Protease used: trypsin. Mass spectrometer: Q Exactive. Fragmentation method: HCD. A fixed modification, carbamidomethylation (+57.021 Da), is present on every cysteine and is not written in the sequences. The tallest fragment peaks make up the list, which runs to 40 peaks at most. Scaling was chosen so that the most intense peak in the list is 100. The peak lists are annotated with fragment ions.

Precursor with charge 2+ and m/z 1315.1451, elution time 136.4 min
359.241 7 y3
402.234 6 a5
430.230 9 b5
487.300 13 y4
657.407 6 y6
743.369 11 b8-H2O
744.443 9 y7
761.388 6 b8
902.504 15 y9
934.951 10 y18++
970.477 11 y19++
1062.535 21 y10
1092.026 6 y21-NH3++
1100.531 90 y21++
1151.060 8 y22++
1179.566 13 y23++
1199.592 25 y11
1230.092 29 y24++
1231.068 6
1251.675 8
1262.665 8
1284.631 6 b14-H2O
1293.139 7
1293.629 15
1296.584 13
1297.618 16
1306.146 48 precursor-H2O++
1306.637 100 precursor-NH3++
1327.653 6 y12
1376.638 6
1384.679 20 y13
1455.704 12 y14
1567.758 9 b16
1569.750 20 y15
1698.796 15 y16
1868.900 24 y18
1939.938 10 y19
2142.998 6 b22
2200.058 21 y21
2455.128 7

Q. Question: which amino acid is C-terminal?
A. R (arginine).

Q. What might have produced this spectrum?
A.
1. AVTGTPYAGLENAGQHCGTSAVQAIR [99%]